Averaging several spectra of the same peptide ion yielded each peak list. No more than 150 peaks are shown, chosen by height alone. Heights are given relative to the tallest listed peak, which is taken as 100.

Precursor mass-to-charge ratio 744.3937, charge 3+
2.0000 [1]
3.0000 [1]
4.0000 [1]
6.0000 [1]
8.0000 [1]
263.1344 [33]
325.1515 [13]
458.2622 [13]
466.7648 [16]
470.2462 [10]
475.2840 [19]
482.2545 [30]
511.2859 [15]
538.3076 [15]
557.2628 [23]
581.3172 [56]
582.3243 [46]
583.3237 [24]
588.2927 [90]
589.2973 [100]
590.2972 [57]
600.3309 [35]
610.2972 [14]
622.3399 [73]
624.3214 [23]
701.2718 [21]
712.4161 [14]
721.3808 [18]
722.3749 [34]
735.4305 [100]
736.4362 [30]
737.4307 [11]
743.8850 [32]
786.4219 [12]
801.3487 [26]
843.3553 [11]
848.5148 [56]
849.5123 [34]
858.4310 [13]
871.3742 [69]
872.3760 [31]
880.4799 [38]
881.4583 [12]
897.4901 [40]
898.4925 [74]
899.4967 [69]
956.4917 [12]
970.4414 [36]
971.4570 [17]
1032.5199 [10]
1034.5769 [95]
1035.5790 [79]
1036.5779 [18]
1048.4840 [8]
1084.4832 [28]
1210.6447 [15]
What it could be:
#1 AVASGGGGGGEAVNLGELIFNLTK	very likely, 90%
Formula: C97H159N27O33; Intensity explained: 41%; Residues the ladder does not order: A1-G8, G9-A12, G16-E17, N21-K24
Peak identities: 458.2622 -> y4-NH3+, 475.2840 -> y4+, 557.2628 -> b8+, 622.3399 -> y5+, 735.4305 -> y6+, 736.4362 -> y6+ M+1, 737.4307 -> y6+ M+2, 848.5148 -> y7+, 849.5123 -> y7+ M+1, 871.3742 -> b12+, 872.3760 -> b12+ M+1, 970.4414 -> b13+, 971.4570 -> b13+ M+1, 1034.5769 -> y9+, 1035.5790 -> y9+ M+1, 1036.5779 -> y9+ M+2, 1084.4832 -> b14+

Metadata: Species: Zea mays. The peptide ions were fragmented by CID.